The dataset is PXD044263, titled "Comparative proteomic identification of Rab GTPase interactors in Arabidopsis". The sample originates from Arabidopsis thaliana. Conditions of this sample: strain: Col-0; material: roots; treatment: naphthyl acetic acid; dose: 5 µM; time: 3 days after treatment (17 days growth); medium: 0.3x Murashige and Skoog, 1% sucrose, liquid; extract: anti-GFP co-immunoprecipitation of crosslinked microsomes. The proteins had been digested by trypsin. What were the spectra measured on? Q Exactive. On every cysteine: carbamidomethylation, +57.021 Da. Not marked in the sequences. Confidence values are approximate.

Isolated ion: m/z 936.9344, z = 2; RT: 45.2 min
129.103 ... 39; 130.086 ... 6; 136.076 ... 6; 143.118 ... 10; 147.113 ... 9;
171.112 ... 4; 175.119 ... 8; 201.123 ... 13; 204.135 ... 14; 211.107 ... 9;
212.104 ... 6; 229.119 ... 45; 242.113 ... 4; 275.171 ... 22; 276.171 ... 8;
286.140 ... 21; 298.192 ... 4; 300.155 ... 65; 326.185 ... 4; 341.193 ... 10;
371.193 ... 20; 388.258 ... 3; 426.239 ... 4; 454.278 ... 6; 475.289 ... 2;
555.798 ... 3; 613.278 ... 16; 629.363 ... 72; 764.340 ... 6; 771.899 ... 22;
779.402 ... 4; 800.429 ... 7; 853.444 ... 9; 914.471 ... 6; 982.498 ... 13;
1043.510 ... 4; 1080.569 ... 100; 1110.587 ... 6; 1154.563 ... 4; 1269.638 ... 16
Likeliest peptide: [Formyl]-SLAASEDQENGNPGSLAGK
Match confidence: 0.85
Runners-up: none of these (0.15)
Formula: C75H121N23O33; Precursor mass error: +2.4 ppm; Share of listed intensity explained: 55%; Cleavages seen: 12 of 18; Order taken from the database: S1-L2, S5-Q8, G11-N12, P13-G14
Annotated peaks: 147.113 y1; 204.135 y2; 275.171 y3; 388.258 y4; 475.289 y5; 629.363 y7; 800.429 y9; 914.471 y10; 1043.510 y11; 229.119 b2; 300.155 b3; 371.193 b4; 129.103 y1-H2O; 130.086 y1-NH3; 211.107 b2-H2O; 201.123 a2; 212.104 internal NP; 242.113 internal PGS; 426.239 internal PGSLA